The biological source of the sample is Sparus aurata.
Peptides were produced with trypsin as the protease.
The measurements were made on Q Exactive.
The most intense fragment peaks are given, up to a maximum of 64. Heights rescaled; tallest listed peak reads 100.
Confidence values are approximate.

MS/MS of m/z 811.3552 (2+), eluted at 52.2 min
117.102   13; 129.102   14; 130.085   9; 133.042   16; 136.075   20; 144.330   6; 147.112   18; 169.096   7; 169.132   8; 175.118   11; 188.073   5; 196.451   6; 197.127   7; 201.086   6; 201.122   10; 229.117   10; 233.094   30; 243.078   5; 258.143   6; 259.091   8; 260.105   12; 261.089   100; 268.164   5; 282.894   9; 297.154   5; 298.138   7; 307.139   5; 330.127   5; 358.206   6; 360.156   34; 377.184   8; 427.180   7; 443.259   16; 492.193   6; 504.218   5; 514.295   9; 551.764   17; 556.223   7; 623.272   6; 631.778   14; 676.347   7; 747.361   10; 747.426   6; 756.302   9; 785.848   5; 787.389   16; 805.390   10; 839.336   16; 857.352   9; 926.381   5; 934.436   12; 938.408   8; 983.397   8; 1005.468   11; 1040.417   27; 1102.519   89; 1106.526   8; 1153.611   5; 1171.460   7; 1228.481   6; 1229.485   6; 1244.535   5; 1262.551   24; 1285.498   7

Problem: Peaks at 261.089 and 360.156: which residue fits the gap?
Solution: Measured gap 99.067 versus residue mass 99.068: a match to valine (V).

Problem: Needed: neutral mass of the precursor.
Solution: 1620.696 Da, where the mass equals 2 times (m/z − 1.00728).

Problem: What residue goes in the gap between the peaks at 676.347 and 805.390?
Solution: Observed 129.043, residue mass 129.043, matched to glutamate (E).

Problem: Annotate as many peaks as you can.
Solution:
- 147.11: y1 +K
- 676.35: y6
- 805.39: y7 +E
- 934.44: y8 +E
- 1005.47: y9 +A
- 1102.52: y10 +P
- 551.76: y10^2
- 1262.55: y11 +C[+57.0215]
- 631.78: y11^2
- 261.09: b2 +ME
- 360.16: b3 +V
- 129.10: y1-H2O
- 130.09: y1-NH3
- 1244.54: y11-H2O
- 243.08: b2-H2O
- 233.09: a2
- 169.10: int(PA)
- 201.09: int(AE)
- 201.12: int(TV)
- 229.12: int(EV)
- 259.09: int(EE)
- 260.11: int(VC[+57.0215])
- 298.14: int(PAE)
- 330.13: int(AEE)
- 427.18: int(PAEE)
- 556.22: int(PAEEE)
- 133.04: immonium C(cam)

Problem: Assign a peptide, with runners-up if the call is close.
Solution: MEVC[+57.0215]PAEEEEATVK
Chance of being right: 99%

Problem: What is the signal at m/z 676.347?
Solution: The identity of the m/z 676.347 peak is y6: the last 6 residues (EEATVK), charge 1+.

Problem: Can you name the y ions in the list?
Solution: y1, y6, y7, y8, y9, y10 and y11.

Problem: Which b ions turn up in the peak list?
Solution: b2 and b3.

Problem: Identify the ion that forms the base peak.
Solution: The signal at m/z 261.089 corresponds to b2, namely the first 2 residues (ME), charge 1+.